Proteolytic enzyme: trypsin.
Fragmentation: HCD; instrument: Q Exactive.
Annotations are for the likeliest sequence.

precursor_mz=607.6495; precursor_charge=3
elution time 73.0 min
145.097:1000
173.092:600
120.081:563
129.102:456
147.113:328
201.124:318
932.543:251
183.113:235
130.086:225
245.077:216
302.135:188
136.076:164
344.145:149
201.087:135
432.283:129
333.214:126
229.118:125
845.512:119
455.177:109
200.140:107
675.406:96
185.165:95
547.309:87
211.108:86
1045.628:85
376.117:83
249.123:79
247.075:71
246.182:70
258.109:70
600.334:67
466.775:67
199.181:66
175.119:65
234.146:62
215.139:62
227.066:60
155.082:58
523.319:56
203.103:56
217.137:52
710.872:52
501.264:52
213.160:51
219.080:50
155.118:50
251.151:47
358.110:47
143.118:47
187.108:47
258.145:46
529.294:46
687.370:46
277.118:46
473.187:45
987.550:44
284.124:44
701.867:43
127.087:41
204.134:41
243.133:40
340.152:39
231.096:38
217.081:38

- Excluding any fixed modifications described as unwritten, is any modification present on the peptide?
  Nope.

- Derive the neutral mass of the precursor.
  A neutral mass of 1819.927 Da follows from (m/z − 1.00728) × 3.

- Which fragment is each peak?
  147.113 is y1 +K | 246.182 is y2 +V | 333.214 is y3 +S | 432.283 is y4 +V | 547.309 is y5 +D | 675.406 is y6 +K | 845.512 is y8 +GI | 932.543 is y9 +S | 466.775 is y9 2+ | 1045.628 is y10 +L | 523.319 is y10 2+ | 710.872 is y13 2+ +EDM | 173.092 is b2 +TA | 302.135 is b3 +E | 129.102 is y1-H2O | 130.086 is y1-NH3 | 529.294 is y5-H2O | 701.867 is y13-H2O 2+ | 155.082 is b2-H2O | 284.124 is b3-H2O | 145.097 is a2 | 183.113 is internal-LS-H2O | 187.108 is internal-VS | 201.087 is internal-AE | 201.124 is internal-LS | 211.108 is internal-EV-H2O | 217.081 is internal-ED-CO | 219.080 is internal-DM-CO | 227.066 is internal-ED-H2O | 229.118 is internal-EV | 245.077 is internal-ED | 247.075 is internal-DM | 258.145 is internal-LSG | 344.145 is internal-VED | 358.110 is internal-EDM-H2O | 376.117 is internal-EDM | 473.187 is internal-EVED

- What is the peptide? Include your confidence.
  #1 TAEVEDMLSGIKDVSVK (0.99)

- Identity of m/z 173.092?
  m/z 173.092 is b2: the first 2 residues (TA), charge 1+.

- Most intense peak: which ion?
  m/z 145.097 represents a2, namely the first 2 residues (TA), charge 1+, minus CO.

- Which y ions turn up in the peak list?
  y1, y2, y3, y4, y5, y6, y8, y9, y10 and y13.